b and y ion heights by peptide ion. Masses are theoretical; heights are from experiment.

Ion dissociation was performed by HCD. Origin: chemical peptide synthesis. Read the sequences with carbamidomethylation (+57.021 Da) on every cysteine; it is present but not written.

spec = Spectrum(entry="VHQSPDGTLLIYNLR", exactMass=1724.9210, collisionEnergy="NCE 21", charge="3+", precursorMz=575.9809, mz=np.array([175.119, 237.135, 283.158, 288.203, 339.700, 365.193, 396.242, 402.246, 411.691, 452.225, 452.784, 468.233, 524.775, 549.278, 565.309, 581.317, 637.859, 662.848, 664.305, 678.393, 719.870, 721.326, 745.404, 776.412, 791.477, 822.374, 904.561, 935.458, 1048.542, 1161.626]), int=np.array([3, 3, 1, 2, 13, 1, 13, 16, 13, 2, 5, 27, 39, 1, 100, 12, 1, 2, 2, 83, 1, 2, 1, 2, 48, 25, 5, 39, 24, 2]), annotation=["y1+", "b2+", "y4++", "y2+", "y5++", "b3+", "y6++", "y3+", "b8++", "b4+", "y7++", "b9++", "b10++", "b5+", "y4+", "b11++", "y11++", "b12++", "b6+", "y5+", "b13++", "b7+", "y13++", "b14++", "y6+", "b8+", "y7+", "b9+", "b10+", "b11+"])

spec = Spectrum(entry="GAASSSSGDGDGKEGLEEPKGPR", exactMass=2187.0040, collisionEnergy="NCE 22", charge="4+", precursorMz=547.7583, mz=np.array([129.066, 200.103, 277.674, 287.135, 374.167, 432.902, 490.251, 547.601, 576.611, 605.622, 634.633, 663.643, 687.322, 734.873]), int=np.array([18, 19, 2, 11, 4, 2, 4, 100, 20, 48, 83, 86, 78, 3]), annotation=["b2+", "b3+", "y5++", "b4+", "b5+", "y12+++", "y14+++", "y16+++", "y17+++", "y18+++", "y19+++", "y20+++", "y21+++", "y14++"])

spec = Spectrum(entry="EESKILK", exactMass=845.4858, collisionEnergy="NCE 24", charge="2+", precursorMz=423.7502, mz=np.array([147.113, 259.092, 260.197, 294.708, 359.229, 373.281, 501.376, 587.304, 588.408, 700.388]), int=np.array([100, 14, 28, 24, 9, 13, 8, 9, 52, 13]), annotation=["y1+", "b2+", "y2+", "y5++", "y6++", "y3+", "y4+", "b5+", "y5+", "b6+"])

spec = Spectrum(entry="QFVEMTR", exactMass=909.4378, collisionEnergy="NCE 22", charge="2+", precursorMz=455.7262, mz=np.array([175.119, 276.134, 276.167, 318.163, 375.203, 391.697, 407.207, 536.250, 635.318, 782.387]), int=np.array([9, 13, 22, 23, 2, 2, 48, 100, 71, 10]), annotation=["y1+", "b2+", "y2+", "y5++", "b3+", "y6++", "y3+", "y4+", "y5+", "y6+"])

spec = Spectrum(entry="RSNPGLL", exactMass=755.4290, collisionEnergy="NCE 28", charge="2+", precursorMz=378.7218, mz=np.array([132.102, 228.122, 244.140, 245.186, 256.632, 302.207, 358.183, 399.260, 455.236, 512.258, 625.342]), int=np.array([41, 6, 1, 7, 9, 1, 57, 3, 1, 100, 42]), annotation=["y1+", "b4++", "b2+", "y2+", "b5++", "y3+", "b3+", "y4+", "b4+", "b5+", "b6+"])

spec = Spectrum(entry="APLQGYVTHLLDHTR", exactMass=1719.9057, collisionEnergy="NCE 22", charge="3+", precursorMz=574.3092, mz=np.array([169.097, 282.181, 377.714, 410.240, 413.226, 446.243, 467.261, 484.253, 528.253, 540.795, 546.301, 597.338, 627.833, 641.337, 654.851, 656.344, 720.373, 754.421, 776.915]), int=np.array([23, 9, 7, 25, 10, 9, 8, 49, 11, 31, 35, 9, 7, 26, 32, 100, 76, 59, 93]), annotation=["b2+", "b3+", "y6++", "b4+", "y3+", "y7++", "b5+", "b9++", "y4+", "b10++", "y9++", "b11++", "y10++", "y5+", "b12++", "y11++", "y12++", "y6+", "y13++"])

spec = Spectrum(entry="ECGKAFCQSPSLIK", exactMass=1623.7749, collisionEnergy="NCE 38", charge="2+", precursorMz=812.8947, mz=np.array([147.113, 260.197, 290.081, 347.102, 373.281, 460.313, 475.197, 534.716, 546.234, 557.366, 626.758, 639.847, 644.398, 668.358, 693.302, 748.373, 772.456, 853.333, 932.487, 981.392, 1068.424, 1079.555, 1150.593, 1252.509, 1278.688, 1335.709]), int=np.array([78, 52, 30, 8, 16, 12, 5, 4, 26, 100, 2, 3, 36, 3, 11, 4, 9, 4, 33, 4, 10, 38, 42, 4, 3, 11]), annotation=["y1+", "y2+", "b2+", "b3+", "y3+", "y4+", "b4+", "b9++", "b5+", "y5+", "b11++", "y11++", "y6+", "y12++", "b6+", "y13++", "y7+", "b7+", "y8+", "b8+", "b9+", "y9+", "y10+", "b11+", "y11+", "y12+"])

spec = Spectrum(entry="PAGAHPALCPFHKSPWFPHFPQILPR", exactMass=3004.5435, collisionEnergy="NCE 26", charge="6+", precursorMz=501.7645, mz=np.array([169.097, 175.119, 193.132, 217.611, 226.119, 272.172, 297.156, 301.656, 358.198, 362.229, 385.256, 434.215, 435.763, 438.213, 462.236, 491.247, 498.340, 504.293, 523.598, 552.819, 585.624, 626.353, 628.803, 634.647, 712.684, 715.389, 723.451, 761.707, 836.744, 870.520]), int=np.array([4, 21, 3, 5, 9, 100, 2, 4, 3, 11, 42, 16, 1, 7, 8, 9, 35, 6, 2, 20, 4, 3, 10, 3, 5, 2, 8, 6, 18, 4]), annotation=["b2+", "y1+", "y3++", "b5++", "b3+", "y2+", "b4+", "b7++", "b8++", "y6++", "y3+", "b5+", "y7++", "b9++", "b13+++", "b14+++", "y4+", "y8++", "b15+++", "y9++", "b16+++", "y10++", "b12++", "b17+++", "b19+++", "b8+", "y6+", "b20+++", "b22+++", "y7+"])

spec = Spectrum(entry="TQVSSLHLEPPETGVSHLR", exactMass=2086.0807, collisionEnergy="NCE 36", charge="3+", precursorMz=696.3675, mz=np.array([175.119, 230.114, 256.651, 416.214, 498.267, 512.294, 546.788, 546.793, 668.384, 769.432, 866.473, 995.516, 995.527, 1092.568, 1092.580, 1221.622, 1334.706]), int=np.array([39, 47, 5, 8, 11, 12, 28, 28, 8, 32, 8, 47, 47, 100, 100, 20, 9]), annotation=["y1+", "b2+", "y4++", "b4+", "y9++", "y4+", "b10++", "y10++", "y6+", "y7+", "b8+", "b9+", "y9+", "b10+", "y10+", "y11+", "y12+"])

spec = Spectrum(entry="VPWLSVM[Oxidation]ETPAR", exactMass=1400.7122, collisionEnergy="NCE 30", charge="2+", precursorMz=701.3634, mz=np.array([175.119, 197.128, 246.156, 343.209, 360.671, 383.208, 410.205, 444.257, 453.721, 496.292, 510.263, 573.299, 583.324, 603.303, 651.829, 682.392, 720.334, 819.403, 829.428, 906.435, 958.470, 1019.519, 1059.518, 1205.598, 1302.651]), int=np.array([5, 26, 1, 15, 1, 25, 1, 13, 1, 14, 1, 10, 7, 10, 100, 1, 21, 17, 1, 80, 1, 52, 1, 33, 4]), annotation=["y1+", "b2+", "y2+", "y3+", "y6++", "b3+", "y7++", "y4+", "y8++", "b4+", "y9++", "y5+", "b5+", "y10++", "y11++", "b6+", "y6+", "y7+", "b7+", "y8+", "b8+", "y9+", "b9+", "y10+", "y11+"])

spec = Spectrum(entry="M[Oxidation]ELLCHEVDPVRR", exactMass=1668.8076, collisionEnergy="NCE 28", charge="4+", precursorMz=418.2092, mz=np.array([175.119, 264.174, 277.085, 336.518, 371.222, 389.861, 427.556, 435.743, 465.250, 504.273, 508.265, 527.341, 572.244, 584.288, 640.830]), int=np.array([6, 100, 3, 5, 5, 13, 14, 12, 4, 8, 2, 2, 1, 11, 6]), annotation=["y1+", "y4++", "b2+", "y8+++", "y6++", "y9+++", "y10+++", "y7++", "y11+++", "y8++", "y12+++", "y4+", "b9++", "y9++", "y10++"])

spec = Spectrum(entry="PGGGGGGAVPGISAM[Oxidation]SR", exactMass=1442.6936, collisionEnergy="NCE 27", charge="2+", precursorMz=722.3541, mz=np.array([155.081, 175.119, 212.103, 262.151, 269.124, 326.146, 383.167, 417.711, 440.189, 511.226, 567.255, 610.294, 645.317, 680.340, 707.347, 737.361, 834.414, 877.453, 933.482, 964.485, 1004.519, 1061.541, 1118.562, 1175.584, 1289.627]), int=np.array([3, 2, 4, 1, 6, 4, 4, 1, 3, 31, 10, 76, 1, 1, 1, 3, 100, 6, 11, 1, 4, 5, 3, 3, 2]), annotation=["b2+", "y1+", "b3+", "y2+", "b4+", "b5+", "b6+", "y8++", "b7+", "b8+", "y5+", "b9+", "y15++", "y6+", "b10+", "y7+", "y8+", "b12+", "y9+", "b13+", "y10+", "y11+", "y12+", "y13+", "y15+"])